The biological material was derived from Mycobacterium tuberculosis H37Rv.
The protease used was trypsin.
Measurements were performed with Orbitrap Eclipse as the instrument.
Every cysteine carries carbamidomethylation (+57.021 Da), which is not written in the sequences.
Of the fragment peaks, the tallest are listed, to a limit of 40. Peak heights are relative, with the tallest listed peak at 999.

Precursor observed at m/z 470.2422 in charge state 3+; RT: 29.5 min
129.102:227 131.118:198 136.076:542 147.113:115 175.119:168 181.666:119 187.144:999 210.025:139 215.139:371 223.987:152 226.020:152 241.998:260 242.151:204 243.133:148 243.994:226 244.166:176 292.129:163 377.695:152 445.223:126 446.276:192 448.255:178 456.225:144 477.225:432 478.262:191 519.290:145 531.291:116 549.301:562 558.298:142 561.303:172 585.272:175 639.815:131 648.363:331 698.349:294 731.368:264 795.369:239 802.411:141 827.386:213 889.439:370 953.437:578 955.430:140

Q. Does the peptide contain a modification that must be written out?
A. Yes, the peptide bears oxidation on M8.

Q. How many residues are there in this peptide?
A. 13 residues.

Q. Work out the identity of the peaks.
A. y1 +K at 147.113 | y4 +GNK at 446.276 | y5 +D at 561.303 | y7 +SM[+15.9949] at 795.369 | y9 +SA at 953.437 | y9^2+ at 477.225 | b2 +IQ at 242.151 | y1-18 at 129.102 | y7-64 at 731.368 | y8-64 at 802.411 | y9-64 at 889.439 | y9-64^2+ at 445.223 | y12-17^2+ at 639.815

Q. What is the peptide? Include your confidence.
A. {"IQTISASM[+15.9949]DGNKK": "almost certain"}